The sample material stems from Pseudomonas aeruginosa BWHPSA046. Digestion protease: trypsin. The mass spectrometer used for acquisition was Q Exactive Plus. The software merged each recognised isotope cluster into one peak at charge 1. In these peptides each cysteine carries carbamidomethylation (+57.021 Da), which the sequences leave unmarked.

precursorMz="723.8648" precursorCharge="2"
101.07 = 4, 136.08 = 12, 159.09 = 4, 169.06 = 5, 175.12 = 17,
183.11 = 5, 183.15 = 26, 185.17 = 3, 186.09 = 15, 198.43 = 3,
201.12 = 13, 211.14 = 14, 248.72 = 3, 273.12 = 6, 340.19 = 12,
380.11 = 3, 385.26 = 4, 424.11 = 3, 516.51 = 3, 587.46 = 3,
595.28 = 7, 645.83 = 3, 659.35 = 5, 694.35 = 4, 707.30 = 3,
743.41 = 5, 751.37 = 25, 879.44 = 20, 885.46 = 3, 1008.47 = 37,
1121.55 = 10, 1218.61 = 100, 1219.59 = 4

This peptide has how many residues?
12 amino acid residues.

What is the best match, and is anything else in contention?
EVPLEQGVEQYR (high)

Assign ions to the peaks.
101.07 is immonium Q | 136.08 is immonium Y | 175.12 is y1 | 183.15 is internal PL-CO | 186.09 is internal QG | 201.12 is a2 | 211.14 is internal PL | 340.19 is internal PLE | 595.28 is y4 | 659.35 is y11^2 | 694.35 is y5 | 751.37 is y6 | 879.44 is y7 | 1008.47 is y8 | 1121.55 is y9 | 1218.61 is y10

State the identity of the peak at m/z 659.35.
m/z 659.35 = y11^2; the last 11 residues (VPLEQGVEQYR), charge 2+.